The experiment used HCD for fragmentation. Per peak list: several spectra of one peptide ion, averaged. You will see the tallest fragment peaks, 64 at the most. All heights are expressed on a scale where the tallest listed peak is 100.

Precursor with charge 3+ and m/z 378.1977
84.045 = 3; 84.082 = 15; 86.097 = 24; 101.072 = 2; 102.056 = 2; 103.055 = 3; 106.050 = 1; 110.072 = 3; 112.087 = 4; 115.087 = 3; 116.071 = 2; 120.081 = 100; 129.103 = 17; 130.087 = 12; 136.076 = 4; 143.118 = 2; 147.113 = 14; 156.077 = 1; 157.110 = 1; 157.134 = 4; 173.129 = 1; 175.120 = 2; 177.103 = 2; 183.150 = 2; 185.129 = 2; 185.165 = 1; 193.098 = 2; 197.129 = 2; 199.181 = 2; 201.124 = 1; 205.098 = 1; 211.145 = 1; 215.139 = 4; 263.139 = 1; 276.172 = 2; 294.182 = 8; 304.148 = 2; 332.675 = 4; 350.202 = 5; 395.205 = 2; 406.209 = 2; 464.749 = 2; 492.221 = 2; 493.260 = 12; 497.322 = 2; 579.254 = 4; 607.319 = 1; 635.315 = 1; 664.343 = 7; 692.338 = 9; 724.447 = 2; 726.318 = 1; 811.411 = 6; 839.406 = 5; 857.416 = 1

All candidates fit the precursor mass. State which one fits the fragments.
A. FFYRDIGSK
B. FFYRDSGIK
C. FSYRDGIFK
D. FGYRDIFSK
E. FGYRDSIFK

Answer: E
Matched b and y ion counts: 2 for A, 2 for B, 5 for C, 4 for D and 7 for E.

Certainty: 0.99
Peak annotations: 147.113 = y1 | 294.182 = y2 | 464.749 = y7²⁺ | 493.260 = y8²⁺ | 205.098 = b2 | 726.318 = b6 | 839.406 = b7 | 129.103 = y1-H2O | 130.087 = y1-NH3 | 276.172 = y2-H2O | 177.103 = a2 | 811.411 = a7 | 173.129 = internal SI-CO | 201.124 = internal SI | 492.221 = internal GYRD | 84.082 = Imm-K-NH3 | 86.097 = Imm-L/I | 112.087 = Imm-R-NH3 | 120.081 = Imm-F | 136.076 = Imm-Y